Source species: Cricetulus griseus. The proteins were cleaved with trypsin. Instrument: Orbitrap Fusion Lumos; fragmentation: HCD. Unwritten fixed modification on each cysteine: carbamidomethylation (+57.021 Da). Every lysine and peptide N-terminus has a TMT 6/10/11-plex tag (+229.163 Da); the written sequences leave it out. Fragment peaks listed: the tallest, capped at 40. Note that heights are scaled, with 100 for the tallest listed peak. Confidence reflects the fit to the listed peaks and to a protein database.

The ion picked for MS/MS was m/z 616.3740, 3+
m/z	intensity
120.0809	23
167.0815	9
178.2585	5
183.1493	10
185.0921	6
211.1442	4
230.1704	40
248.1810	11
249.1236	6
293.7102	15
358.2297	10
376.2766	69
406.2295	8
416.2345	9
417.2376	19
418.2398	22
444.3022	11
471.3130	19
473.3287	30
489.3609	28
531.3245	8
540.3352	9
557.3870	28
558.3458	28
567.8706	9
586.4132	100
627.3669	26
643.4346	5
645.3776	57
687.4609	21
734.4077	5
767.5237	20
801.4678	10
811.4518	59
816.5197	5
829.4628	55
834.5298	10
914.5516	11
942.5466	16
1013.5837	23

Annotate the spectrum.
m/z 376.2766: y1+ +K
m/z 489.3609: y2+ +I
m/z 586.4132: y3+ +P
m/z 293.7102: y3++
m/z 687.4609: y4+ +T
m/z 834.5298: y5+ +F
m/z 358.2297: b2+ +GA
m/z 471.3130: b3+ +L
m/z 558.3458: b4+ +S
m/z 645.3776: b5+ +S
m/z 829.4628: b7+ +PS
m/z 942.5466: b8+ +L
m/z 1013.5837: b9+ +A
m/z 816.5197: y5-H2O+
m/z 540.3352: b4-H2O+
m/z 627.3669: b5-H2O+
m/z 811.4518: b7-H2O+
m/z 801.4678: a7+
m/z 914.5516: a8+
m/z 167.0815: internal SP-H2O
m/z 183.1493: internal PI-CO
m/z 185.0921: internal SP
m/z 211.1442: internal PI
m/z 249.1236: internal FT
m/z 120.0809: imm(F)
m/z 230.1704: whole tag

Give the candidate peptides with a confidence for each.
GALSSPSLAFTPIK (very strong, 99%)

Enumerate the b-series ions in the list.
b2, b3, b4, b5, b7, b8 and b9.

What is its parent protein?
Nucleoporin NUP53 (H671_6g15446, A0A061I2L2), residues 254 to 267; the same sequence is also encoded elsewhere (other genes: 1).

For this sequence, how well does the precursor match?
The m/z calculates to 616.3729, so the error is +1.7 ppm.

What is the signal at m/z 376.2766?
m/z 376.2766, ion y1+, the last residue (K), charge 1+.